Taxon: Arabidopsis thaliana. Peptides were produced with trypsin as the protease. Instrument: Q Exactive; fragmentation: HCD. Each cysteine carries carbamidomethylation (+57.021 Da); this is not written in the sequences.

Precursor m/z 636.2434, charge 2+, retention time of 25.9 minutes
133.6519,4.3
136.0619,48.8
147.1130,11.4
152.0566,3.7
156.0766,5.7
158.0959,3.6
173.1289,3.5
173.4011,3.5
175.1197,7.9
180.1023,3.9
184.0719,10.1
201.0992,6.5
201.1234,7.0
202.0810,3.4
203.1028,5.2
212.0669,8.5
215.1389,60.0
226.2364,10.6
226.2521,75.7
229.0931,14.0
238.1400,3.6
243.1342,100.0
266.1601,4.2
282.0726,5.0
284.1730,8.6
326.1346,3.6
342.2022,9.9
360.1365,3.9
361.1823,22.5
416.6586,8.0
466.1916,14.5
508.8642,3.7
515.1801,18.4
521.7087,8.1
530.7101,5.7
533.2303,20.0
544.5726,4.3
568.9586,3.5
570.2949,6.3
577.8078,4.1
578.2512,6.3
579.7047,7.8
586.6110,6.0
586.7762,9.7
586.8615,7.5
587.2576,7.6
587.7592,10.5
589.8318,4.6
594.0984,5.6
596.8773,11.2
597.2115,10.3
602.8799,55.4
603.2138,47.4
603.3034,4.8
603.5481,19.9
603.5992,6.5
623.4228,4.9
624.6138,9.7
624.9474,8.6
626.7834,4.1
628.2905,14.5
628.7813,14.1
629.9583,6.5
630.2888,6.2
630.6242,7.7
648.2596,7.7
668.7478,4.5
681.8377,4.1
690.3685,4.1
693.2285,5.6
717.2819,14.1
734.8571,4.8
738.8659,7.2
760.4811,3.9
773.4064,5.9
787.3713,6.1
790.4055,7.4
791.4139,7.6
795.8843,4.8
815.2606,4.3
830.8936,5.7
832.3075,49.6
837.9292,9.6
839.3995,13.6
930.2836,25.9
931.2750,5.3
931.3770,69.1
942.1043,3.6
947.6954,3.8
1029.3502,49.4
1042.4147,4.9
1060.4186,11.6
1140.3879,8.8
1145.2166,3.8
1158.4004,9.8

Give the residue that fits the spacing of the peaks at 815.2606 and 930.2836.
The match is aspartate (D): gap 115.0230, residue mass 115.0269.

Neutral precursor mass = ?
The value is 1270.472 Da, the product of (m/z − 1.00728) and 2.

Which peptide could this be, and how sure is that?
IEVDS(ph)DGDGER
Posterior probability: 99%

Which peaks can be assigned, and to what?
y1 +R: 175.1197
y3 +GE: 361.1823
y5 +GD: 533.2303
y6 +D: 648.2596
y7 +S(ph): 815.2606
y8 +D: 930.2836
y9 +V: 1029.3502
y9^2+: 515.1801
y10 +E: 1158.4004
y10^2+: 579.7047
b2 +IE: 243.1342
b3 +V: 342.2022
y7-H3PO4: 717.2819
y8-H3PO4: 832.3075
y8-H3PO4^2+: 416.6586
y9-H3PO4: 931.3770
y9-H3PO4^2+: 466.1916
y10-H3PO4: 1060.4186
y10-H2O: 1140.3879
y10-H3PO4^2+: 530.7101
a2: 215.1389
precursor-H3PO4^2+: 587.2576
precursor-H3PO4^2+ M+1: 587.7592

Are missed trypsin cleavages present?
No site was missed.

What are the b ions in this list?
b2 and b3.

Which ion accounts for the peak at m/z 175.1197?
Peak m/z 175.1197 -> y1: the last residue (R), charge 1+.

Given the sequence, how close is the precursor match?
The deviation from the calculated m/z of 636.2430 is +0.6 ppm.